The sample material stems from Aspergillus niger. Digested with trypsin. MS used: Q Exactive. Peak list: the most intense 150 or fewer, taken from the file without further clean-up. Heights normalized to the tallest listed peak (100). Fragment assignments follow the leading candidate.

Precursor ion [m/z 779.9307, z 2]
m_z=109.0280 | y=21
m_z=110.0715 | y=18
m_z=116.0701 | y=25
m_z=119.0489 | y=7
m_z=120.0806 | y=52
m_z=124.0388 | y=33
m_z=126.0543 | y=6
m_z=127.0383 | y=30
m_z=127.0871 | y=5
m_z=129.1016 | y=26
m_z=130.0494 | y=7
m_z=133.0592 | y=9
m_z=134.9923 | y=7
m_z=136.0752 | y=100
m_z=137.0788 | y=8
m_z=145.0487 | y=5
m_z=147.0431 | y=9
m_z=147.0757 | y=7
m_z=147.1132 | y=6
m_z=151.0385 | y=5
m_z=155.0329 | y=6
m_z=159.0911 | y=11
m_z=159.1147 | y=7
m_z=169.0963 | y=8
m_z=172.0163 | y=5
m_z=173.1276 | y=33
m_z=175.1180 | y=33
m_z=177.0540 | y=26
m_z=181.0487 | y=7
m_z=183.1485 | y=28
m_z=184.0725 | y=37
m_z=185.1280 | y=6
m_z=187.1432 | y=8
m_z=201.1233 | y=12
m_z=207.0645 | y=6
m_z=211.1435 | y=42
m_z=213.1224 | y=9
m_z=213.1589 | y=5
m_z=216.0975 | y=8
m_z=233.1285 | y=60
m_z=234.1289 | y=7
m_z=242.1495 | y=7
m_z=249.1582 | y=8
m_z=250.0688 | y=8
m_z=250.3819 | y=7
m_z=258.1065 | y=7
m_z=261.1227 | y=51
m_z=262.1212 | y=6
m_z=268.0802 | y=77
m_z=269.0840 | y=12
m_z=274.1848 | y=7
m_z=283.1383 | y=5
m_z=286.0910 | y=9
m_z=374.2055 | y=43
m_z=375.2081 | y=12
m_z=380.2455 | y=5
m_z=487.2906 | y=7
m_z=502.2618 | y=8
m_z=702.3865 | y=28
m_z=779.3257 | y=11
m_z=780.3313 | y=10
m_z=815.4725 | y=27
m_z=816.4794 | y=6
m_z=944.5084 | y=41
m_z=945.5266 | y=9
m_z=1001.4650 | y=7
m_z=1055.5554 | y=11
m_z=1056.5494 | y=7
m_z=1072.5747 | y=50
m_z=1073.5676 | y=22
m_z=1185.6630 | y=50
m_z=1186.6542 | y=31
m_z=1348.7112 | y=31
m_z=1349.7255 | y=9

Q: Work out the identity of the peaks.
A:
* 136.0752 = Y immonium
* 1185.6630 = y10
* 1072.5747 = b9
* 374.2055 = b3
* 211.1435 = b2
* 944.5084 = y8
* 175.1180 = y1
* 1348.7112 = y11
* 702.3865 = y6
* 183.1485 = a2
* 815.4725 = y7
* 375.2081 = b3 M+1
* 1055.5554 = b9-NH3
* 1349.7255 = y11 M+1
* 137.0788 = Y immonium M+1
* 502.2618 = int. PYLQ
* 1056.5494 = b9-NH3 M+1
* 487.2906 = b4
* 274.1848 = y2
* 816.4794 = y7 M+1

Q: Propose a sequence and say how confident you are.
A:
  LPYLQELNTNVVR: 99%